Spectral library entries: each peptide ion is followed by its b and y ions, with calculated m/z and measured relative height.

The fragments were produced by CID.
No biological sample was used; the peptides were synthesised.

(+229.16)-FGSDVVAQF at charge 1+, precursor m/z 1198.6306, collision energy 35
377.239	3	b_1
434.260	2	b_2
521.292	5	b_3
636.319	100	b_4
735.387	59	b_5
834.456	87	b_6
905.493	67	b_7
1033.552	81	b_8

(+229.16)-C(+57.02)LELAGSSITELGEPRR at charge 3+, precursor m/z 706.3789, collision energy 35
214.640	26	y_3++
279.161	2	y_4++
307.672	5	y_5++
331.220	2	y_2
364.214	41	y_6++
390.201	16	b_1
428.273	42	y_3
428.735	13	y_7++
479.259	15	y_8++
503.285	16	b_2
535.801	6	y_9++
557.315	6	y_4
579.317	9	y_10++
614.337	39	y_5
622.833	20	y_11++
632.328	79	b_3
651.344	22	y_12++
686.863	30	y_13++
727.421	21	y_6
743.405	54	y_14++
745.412	67	b_4
807.926	13	y_15++
816.449	50	b_5
856.464	13	y_7
864.468	46	y_16++
873.470	31	b_6
957.511	31	y_8
960.502	24	b_7
972.009	100	b_16++
1047.534	24	b_8
1070.595	5	y_9
1157.627	2	y_10
1160.618	8	b_9
1244.659	2	y_11
1261.666	4	b_10
1301.681	2	y_12
1372.718	4	y_13
1390.708	13	b_11
1503.793	3	b_12
1560.814	2	b_13
1689.857	18	b_14

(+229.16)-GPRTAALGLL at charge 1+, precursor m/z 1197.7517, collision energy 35
540.346	25	b_3
641.393	10	b_4
712.430	14	b_5
783.467	19	b_6
814.515	4	y_8
896.552	20	b_7
911.567	58	y_9
953.573	38	b_8
1066.657	100	b_9

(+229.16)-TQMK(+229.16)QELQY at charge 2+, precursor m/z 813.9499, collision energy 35
331.218	3	b_1
459.276	4	b_2
474.291	6	b_4++
538.320	11	b_5++
590.317	4	b_3
602.842	59	b_6++
659.384	60	b_7++
723.413	100	b_8++
947.575	5	b_4
1037.583	7	y_6
1075.633	3	b_5
1168.623	4	y_7
1204.676	5	b_6
1296.682	5	y_8
1317.760	5	b_7

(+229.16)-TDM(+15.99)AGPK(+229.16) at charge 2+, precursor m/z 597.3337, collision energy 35
301.197	1	y_4++
331.218	8	b_1
374.715	2	y_5++
376.276	7	y_1
432.228	1	y_6++
446.245	100	b_2
473.328	25	y_2
530.350	22	y_3
601.387	4	y_4
664.317	9	b_4
721.339	8	b_5
748.422	46	y_5
818.392	6	b_6
863.449	6	y_6

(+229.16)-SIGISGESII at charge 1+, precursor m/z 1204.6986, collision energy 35
430.286	12	b_2
487.308	22	b_3
600.392	33	b_4
687.424	23	b_5
744.445	12	b_6
873.488	84	b_7
888.504	4	y_9
960.520	94	b_8
1073.604	100	b_9